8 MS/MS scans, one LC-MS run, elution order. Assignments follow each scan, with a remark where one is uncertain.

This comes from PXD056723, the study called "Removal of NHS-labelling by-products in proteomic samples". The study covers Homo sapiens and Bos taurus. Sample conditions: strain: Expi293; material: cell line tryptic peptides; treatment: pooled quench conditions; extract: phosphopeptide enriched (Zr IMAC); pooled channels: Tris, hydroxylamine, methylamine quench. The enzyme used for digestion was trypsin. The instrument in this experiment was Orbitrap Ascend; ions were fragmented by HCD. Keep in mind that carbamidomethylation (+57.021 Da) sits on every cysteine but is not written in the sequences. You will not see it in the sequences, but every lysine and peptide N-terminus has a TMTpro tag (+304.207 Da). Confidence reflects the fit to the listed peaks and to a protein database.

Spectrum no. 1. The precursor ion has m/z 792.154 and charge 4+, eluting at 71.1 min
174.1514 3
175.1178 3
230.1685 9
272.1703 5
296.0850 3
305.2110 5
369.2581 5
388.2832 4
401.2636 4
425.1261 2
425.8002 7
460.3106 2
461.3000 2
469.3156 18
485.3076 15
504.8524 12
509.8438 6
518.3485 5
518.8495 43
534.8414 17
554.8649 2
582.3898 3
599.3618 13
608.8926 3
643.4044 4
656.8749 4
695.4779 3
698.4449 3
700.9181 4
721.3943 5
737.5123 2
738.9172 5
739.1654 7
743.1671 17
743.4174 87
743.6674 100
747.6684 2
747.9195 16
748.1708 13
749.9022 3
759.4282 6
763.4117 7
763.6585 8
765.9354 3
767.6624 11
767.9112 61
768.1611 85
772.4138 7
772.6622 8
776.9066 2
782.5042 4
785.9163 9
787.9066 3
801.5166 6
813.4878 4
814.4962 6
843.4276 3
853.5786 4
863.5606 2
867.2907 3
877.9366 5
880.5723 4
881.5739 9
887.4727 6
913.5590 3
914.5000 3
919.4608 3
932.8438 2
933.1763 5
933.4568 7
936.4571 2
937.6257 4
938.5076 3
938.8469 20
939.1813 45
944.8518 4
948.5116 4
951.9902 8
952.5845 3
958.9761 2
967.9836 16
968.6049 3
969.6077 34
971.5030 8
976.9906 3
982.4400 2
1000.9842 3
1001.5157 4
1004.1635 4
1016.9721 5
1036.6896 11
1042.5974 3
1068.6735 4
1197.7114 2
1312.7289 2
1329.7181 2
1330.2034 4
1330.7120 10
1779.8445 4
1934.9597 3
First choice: KLSVSENKES(+79.97)LTEDAS(+79.97)EAR
Confidence: 0.35
Other contenders: KLSVSENKES(+79.97)LT(+79.97)EDASEAR (confidence 0.15); KLSVSENKESLT(+79.97)EDAS(+79.97)EAR (confidence 0.10); KLSVS(+79.97)ENKES(+79.97)LTEDASEAR (confidence 0.10); another sequence or form (confidence 0.30)
Precursor neutral mass: 3164.587 Da
Ions assigned (best match): 175.1178 -> y1; 305.2110 -> whole tag; 369.2581 -> b1++; 425.8002 -> b2++; 460.3106 -> b3-H2O++; 469.3156 -> b3++; 509.8438 -> b4-H2O++; 518.8495 -> b4++; 737.5123 -> b1; 767.6624 -> prec-H3PO4++++; 772.6622 -> y17+++; 937.6257 -> b3; 1036.6896 -> b4

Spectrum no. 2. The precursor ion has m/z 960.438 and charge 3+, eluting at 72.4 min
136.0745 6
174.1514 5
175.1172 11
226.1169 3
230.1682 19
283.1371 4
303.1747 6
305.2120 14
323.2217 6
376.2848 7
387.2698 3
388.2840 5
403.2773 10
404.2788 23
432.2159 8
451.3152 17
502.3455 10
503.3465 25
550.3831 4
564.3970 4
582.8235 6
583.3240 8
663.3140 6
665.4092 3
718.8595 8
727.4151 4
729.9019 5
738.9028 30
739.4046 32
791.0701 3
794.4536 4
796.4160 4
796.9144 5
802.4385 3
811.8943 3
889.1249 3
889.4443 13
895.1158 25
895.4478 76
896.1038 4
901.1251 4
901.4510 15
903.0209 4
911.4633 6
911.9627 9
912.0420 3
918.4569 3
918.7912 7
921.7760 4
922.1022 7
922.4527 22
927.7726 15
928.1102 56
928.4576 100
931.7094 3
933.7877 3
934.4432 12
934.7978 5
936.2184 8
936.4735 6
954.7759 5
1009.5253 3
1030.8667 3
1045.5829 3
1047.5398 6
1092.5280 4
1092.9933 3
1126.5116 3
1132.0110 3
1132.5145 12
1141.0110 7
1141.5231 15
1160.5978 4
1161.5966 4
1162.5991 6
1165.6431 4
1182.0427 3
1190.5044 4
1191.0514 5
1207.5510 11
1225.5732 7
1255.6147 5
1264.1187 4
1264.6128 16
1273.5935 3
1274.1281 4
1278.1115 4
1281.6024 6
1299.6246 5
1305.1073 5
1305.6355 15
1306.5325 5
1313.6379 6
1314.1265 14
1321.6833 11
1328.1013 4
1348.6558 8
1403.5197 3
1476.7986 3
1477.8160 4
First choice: RQSS(+79.97)SY(+79.97)DDPWKITDEQR
Confidence: 0.20
Other contenders: RQSSS(+79.97)Y(+79.97)DDPWKITDEQR (confidence 0.15); RQSS(+79.97)S(+79.97)YDDPWKITDEQR (confidence 0.15); RQS(+79.97)S(+79.97)SYDDPWKITDEQR (confidence 0.15); another sequence or form (confidence 0.35)
Precursor neutral mass: 2878.292 Da
Ions assigned (best match): 136.0745 -> Imm-Y; 175.1172 -> y1; 303.1747 -> y2; 305.2120 -> whole tag; 432.2159 -> y3; 729.9019 -> y9-H2O++; 738.9028 -> y9++; 739.4046 -> y9++ isotope; 796.4160 -> y10++; 796.9144 -> y10++ isotope; 927.7726 -> prec-H3PO4+++; 1190.5044 -> b7-H3PO4; 1476.7986 -> y9

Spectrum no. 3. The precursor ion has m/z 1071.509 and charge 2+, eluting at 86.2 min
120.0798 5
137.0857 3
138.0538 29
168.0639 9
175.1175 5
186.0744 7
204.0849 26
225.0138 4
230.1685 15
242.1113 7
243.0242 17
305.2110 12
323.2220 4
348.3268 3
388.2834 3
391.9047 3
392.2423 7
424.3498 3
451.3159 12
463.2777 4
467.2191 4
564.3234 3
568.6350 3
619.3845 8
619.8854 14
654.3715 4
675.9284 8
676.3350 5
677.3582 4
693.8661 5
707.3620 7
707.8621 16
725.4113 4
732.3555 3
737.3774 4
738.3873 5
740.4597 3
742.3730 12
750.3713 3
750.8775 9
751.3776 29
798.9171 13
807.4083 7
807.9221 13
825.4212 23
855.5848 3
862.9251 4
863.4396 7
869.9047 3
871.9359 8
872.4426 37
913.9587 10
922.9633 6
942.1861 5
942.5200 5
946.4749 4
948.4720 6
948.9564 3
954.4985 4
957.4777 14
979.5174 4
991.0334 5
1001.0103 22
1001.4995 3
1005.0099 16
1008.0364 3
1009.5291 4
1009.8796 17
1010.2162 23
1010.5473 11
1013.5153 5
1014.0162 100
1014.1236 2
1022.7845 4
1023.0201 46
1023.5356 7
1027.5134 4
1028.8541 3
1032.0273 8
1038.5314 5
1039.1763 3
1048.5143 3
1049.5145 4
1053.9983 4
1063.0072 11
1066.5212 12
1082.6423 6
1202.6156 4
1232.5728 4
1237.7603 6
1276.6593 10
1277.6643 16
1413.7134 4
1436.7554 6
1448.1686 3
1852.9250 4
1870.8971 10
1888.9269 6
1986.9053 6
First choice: SATSSSPGSPLHSLETS(+79.97)L
Confidence: 0.40
Other contenders: SATSSSPGSPLHSLET(+79.97)SL (confidence 0.25); SATSSSPGSPLHS(+79.97)LETSL (confidence 0.15); SATSSSPGSPIHS(+79.97)LETSL (confidence 0.05)
Precursor neutral mass: 2141.003 Da
Ions assigned (best match): 305.2110 -> whole tag; 392.2423 -> b1; 463.2777 -> b2; 564.3234 -> b3; 707.3620 -> b12++; 738.3873 -> b5; 750.8775 -> b13++; 807.4083 -> b6-H2O; 825.4212 -> b6; 862.9251 -> b15-H2O++; 871.9359 -> b15++; 1038.5314 -> a9; 1048.5143 -> b9-H2O; 1049.5145 -> b9-H2O isotope; 1066.5212 -> b9; 1276.6593 -> b11; 1413.7134 -> b12

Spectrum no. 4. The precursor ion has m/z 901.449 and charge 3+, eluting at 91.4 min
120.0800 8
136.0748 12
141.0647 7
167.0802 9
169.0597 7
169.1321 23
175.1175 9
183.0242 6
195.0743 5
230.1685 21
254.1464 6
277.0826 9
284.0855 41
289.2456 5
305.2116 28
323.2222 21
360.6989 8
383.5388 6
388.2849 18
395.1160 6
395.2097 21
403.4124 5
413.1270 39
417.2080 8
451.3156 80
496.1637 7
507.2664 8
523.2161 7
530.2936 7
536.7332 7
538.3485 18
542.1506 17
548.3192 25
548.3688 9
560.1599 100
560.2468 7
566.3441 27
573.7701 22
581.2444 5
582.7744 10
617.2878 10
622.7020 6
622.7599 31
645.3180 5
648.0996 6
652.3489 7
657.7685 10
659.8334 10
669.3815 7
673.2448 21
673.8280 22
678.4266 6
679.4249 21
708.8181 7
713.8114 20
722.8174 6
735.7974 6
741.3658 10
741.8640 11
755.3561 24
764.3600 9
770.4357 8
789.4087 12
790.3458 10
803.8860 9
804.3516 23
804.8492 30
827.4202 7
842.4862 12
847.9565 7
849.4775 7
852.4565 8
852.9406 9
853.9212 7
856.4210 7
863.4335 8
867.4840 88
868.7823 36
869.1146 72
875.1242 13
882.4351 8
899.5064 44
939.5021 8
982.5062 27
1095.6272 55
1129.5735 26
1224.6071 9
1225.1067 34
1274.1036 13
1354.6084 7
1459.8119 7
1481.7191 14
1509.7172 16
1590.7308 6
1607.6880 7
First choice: SDRGS(+79.97)GQGDSLYPVGYLDK
Confidence: 0.98
Monoisotopic mass: 2701.3246 Da; Species: Homo sapiens; Precursor neutral mass: 2701.325 Da
Ions assigned: 136.0748 -> Imm-Y; 254.1464 -> int(PVG); 305.2116 -> whole tag; 360.6989 -> b4++; 395.2097 -> b5-H3PO4++; 417.2080 -> int(YPVG); 451.3156 -> y1; 507.2664 -> b2; 530.2936 -> int(PVGYL); 536.7332 -> b7++; 548.3192 -> y7++; 566.3441 -> y2; 573.7701 -> b9-H3PO4++; 617.2878 -> b10-H3PO4++; 622.7599 -> b9++; 645.3180 -> int(PVGYLD); 657.7685 -> b10-NH3++; 673.8280 -> b11-H3PO4++; 679.4249 -> y3; 713.8114 -> b11-H2O++; 722.8174 -> b11++; 755.3561 -> b12-H3PO4++; 789.4087 -> b5-H3PO4; 803.8860 -> b13-H3PO4++; 804.3516 -> b12++; 804.8492 -> b12++ isotope; 842.4862 -> y4; 868.7823 -> prec-H3PO4+++; 869.1146 -> prec-H3PO4+++ isotope; 899.5064 -> y5; 1095.6272 -> y7; 1509.7172 -> b12-H3PO4; 1607.6880 -> b12

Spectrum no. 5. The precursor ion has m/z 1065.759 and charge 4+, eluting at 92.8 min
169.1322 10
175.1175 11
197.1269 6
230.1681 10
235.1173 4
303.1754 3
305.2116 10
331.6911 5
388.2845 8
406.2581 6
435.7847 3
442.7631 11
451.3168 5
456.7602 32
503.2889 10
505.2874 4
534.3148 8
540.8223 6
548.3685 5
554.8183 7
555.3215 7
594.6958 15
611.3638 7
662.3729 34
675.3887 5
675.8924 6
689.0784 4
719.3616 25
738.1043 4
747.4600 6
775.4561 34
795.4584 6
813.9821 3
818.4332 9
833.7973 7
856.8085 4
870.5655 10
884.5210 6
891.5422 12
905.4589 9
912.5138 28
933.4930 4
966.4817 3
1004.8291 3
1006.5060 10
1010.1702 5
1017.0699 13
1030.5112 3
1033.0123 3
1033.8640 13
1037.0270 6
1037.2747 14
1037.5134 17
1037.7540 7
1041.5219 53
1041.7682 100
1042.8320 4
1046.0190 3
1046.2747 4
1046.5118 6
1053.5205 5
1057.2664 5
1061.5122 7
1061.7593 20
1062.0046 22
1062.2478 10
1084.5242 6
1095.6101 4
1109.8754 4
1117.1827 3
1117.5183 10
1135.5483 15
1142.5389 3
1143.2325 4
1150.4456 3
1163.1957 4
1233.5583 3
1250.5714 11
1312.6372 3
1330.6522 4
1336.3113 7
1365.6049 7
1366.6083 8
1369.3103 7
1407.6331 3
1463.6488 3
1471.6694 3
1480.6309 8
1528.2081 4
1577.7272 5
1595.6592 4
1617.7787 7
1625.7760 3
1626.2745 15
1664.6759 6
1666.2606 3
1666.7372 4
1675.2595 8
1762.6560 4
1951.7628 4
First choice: TQQLHPVLQKPSVFGNDS(+79.97)DDDDETSVSESLQR
Confidence: 0.90
Other contenders: TQQLHPVLQKPS(+79.97)VFGNDSDDDDETSVSESLQR (confidence 0.10)
Monoisotopic mass: 4259.0517 Da; Species: Homo sapiens; Precursor neutral mass: 4259.007 Da
Ions assigned (best match): 175.1175 -> y1; 303.1754 -> y2; 305.2116 -> whole tag; 406.2581 -> b1; 456.7602 -> b5++; 503.2889 -> y4; 505.2874 -> b6++; 534.3148 -> b2; 554.8183 -> b7++; 555.3215 -> b7++ isotope; 594.6958 -> b10+++; 611.3638 -> b8++; 662.3729 -> b3; 675.3887 -> b9++; 675.8924 -> b9++ isotope; 689.0784 -> b13+++; 719.3616 -> y6; 738.1043 -> b14+++; 747.4600 -> a4; 775.4561 -> b4; 818.4332 -> y7; 870.5655 -> int(PVLQK); 884.5210 -> a5; 891.5422 -> b10++; 905.4589 -> y8; 912.5138 -> b5; 1006.5060 -> y9; 1061.5122 -> prec-NH3++++; 1061.7593 -> prec-NH3++++ isotope; 1062.0046 -> prec-NH3++++ 2nd isotope; 1062.2478 -> prec-NH3++++ 3rd isotope; 1135.5483 -> y10; 1233.5583 -> y11-NH3; 1250.5714 -> y11; 1365.6049 -> y12; 1366.6083 -> y12 isotope; 1480.6309 -> y13; 1595.6592 -> y14; 1625.7760 -> y27-H3PO4++; 1664.6759 -> y15-H3PO4; 1666.2606 -> y27-NH3++; 1762.6560 -> y15

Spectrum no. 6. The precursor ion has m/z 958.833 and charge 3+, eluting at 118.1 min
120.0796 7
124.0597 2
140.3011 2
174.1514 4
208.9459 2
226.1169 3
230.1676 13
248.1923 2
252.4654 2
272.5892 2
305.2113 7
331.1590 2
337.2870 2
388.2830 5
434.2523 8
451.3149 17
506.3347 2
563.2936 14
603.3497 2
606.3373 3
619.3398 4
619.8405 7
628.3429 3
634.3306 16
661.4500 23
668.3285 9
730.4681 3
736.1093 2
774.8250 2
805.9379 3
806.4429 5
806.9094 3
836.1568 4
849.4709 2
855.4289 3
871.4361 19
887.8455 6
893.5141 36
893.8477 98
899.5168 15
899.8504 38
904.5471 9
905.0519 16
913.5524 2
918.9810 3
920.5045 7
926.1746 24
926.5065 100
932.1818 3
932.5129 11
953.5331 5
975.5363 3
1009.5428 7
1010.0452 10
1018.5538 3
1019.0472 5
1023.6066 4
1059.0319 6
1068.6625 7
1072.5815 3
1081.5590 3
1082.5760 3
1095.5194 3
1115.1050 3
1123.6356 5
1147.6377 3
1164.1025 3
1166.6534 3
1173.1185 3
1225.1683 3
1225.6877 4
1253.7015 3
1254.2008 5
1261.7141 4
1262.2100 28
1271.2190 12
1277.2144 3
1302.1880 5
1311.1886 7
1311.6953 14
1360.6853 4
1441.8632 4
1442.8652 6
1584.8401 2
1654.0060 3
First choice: EEAPAS(+79.97)PLRPLYPQIS(+79.97)PLK
Confidence: 0.99
Monoisotopic mass: 2873.4990 Da; Precursor neutral mass: 2873.477 Da
Ions assigned: 305.2113 -> whole tag; 434.2523 -> b1; 451.3149 -> y1; 563.2936 -> b2; 606.3373 -> a3; 619.3398 -> b9-H3PO4++; 634.3306 -> b3; 661.4500 -> y3; 668.3285 -> b9++; 730.4681 -> y4-H3PO4; 805.9379 -> b12-H3PO4++; 806.4429 -> b12-H3PO4++ isotope; 871.4361 -> b6-H3PO4; 904.5471 -> y13-H3PO4++; 905.0519 -> y13-H3PO4++ isotope; 926.1746 -> prec-H3PO4+++; 953.5331 -> y13++; 1068.6625 -> y7-H3PO4; 1311.6953 -> y8-H2O; 1441.8632 -> y10-H3PO4; 1442.8652 -> y10-H3PO4 isotope

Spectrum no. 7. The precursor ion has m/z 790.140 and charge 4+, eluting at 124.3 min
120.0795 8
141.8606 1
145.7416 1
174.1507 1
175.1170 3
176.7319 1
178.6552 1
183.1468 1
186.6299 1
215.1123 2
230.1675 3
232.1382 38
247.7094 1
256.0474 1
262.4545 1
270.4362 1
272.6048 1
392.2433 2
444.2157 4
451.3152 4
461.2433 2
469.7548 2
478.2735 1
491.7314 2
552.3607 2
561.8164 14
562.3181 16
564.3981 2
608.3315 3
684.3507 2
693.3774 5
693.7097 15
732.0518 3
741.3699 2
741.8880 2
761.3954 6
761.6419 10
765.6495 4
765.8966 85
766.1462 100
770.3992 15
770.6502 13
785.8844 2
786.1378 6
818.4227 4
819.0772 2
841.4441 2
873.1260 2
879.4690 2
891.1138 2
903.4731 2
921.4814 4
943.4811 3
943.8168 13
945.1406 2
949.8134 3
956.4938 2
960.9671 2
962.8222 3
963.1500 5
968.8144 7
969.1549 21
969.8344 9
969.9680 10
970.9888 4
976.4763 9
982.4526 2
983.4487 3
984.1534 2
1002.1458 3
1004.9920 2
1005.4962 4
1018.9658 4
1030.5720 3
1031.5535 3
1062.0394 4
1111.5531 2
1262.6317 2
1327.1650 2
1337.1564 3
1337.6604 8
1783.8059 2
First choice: SFS(+79.97)MQDLTLIRDEDALPLQRPDGR
Confidence: 0.85
Other contenders: another sequence or form (confidence 0.15)
Monoisotopic mass: 3156.5600 Da; Species: Homo sapiens; Precursor neutral mass: 3156.531 Da
Ions assigned: 120.0795 -> Imm-F; 175.1170 -> y1; 215.1123 -> y2-NH3; 232.1382 -> y2; 392.2433 -> b1; 444.2157 -> y4; 461.2433 -> y8-NH3++; 469.7548 -> y8++; 561.8164 -> y10++; 562.3181 -> y10++ isotope; 608.3315 -> b3-H3PO4; 693.3774 -> y18+++; 741.3699 -> y13++; 765.6495 -> prec-H3PO4++++; 785.8844 -> prec-NH3++++; 921.4814 -> y8-NH3; 982.4526 -> b6-H3PO4; 1004.9920 -> b15-H3PO4++; 1005.4962 -> b15-H3PO4++ isotope

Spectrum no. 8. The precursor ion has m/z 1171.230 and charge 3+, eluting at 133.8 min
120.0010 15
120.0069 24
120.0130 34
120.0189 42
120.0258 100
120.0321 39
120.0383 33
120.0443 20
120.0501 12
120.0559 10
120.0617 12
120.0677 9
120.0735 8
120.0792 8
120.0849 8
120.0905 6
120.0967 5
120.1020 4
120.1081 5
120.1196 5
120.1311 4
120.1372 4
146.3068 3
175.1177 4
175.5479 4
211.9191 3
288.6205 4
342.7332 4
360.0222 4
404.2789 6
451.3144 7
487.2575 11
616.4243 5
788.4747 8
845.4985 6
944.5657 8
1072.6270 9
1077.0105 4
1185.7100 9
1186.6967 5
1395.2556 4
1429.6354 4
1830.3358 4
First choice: VVLGDGVQLPPGDYSTTPGGTLFS(+79.97)TT(+79.97)PGGTR
Confidence: 0.15
Other contenders: VVLGDGVQLPPGDYSTT(+79.97)PGGTLFSTT(+79.97)PGGTR (confidence 0.10); VVLGDGVQLPPGDYSTT(+79.97)PGGTLFS(+79.97)TTPGGTR (confidence 0.05); VVLGDGVQLPPGDYS(+79.97)TTPGGTLFSTT(+79.97)PGGTR (confidence 0.05); another sequence or form (confidence 0.65)
Precursor neutral mass: 3510.668 Da
Ions assigned (best match): 120.0792 -> Imm-F; 175.1177 -> y1; 404.2789 -> b1; 487.2575 -> y5; 616.4243 -> b3; 788.4747 -> b5; 845.4985 -> b6; 944.5657 -> b7; 1072.6270 -> b8; 1185.7100 -> b9